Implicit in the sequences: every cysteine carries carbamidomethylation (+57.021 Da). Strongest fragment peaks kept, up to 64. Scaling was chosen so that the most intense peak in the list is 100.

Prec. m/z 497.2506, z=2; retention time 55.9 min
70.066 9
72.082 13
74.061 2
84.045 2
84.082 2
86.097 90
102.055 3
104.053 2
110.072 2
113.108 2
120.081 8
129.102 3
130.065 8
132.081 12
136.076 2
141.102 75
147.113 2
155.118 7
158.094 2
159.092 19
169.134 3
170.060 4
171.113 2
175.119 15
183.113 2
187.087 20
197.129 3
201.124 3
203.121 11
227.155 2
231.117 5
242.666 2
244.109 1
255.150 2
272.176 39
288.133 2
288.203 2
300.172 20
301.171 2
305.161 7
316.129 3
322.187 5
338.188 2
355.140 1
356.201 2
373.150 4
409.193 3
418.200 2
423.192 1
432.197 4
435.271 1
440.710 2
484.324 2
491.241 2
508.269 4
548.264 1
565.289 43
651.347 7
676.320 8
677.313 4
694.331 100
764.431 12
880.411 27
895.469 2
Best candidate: LWEGWFR
Assignment confidence: 99%
PTMs: none; Backbone bonds with an ion: 6 of 6; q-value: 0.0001; From protein: IS4-like element ISPlu9 family transposase (GPY51_20865, A0A6L9JU60); Taxon: Photorhabdus laumondii; Residues the ladder does not order: none
Peak labels: y5 at 694.33 | imm(L/I) at 86.10 | y4 at 565.29 | a2 at 272.18 | y6 at 880.41 | b2 at 300.17 | imm(W) at 159.09 | y1 at 175.12 | y5-H2O at 676.32 | imm(F) at 120.08 | y2-NH3 at 305.16 | y2 at 322.19 | y6-NH3++ at 432.20 | internal WEG at 373.15 | y5-H2O isotope at 677.31 | y3 at 508.27 | imm(E) at 102.06 | internal WE at 316.13 | internal WE-CO at 288.13 | y1-NH3 at 158.09 | imm(E-H2O) at 84.05 | b2 isotope at 301.17 | y3-NH3 at 491.24 | y6++ at 440.71 | y4-NH3 at 548.26 | internal GW at 244.11 | internal WEG-H2O at 355.14
Likely also present: VMLSELFR [z=2] - b2 at 231.12 | y3 at 435.27 | y5 at 651.35 | y6 at 764.43 | y7 at 895.47

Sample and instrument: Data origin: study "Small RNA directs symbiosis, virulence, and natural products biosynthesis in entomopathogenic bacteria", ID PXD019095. Sample from Photorhabdus laumondii. Proteins were digested with trypsin. Acquisition instrument: Q Exactive.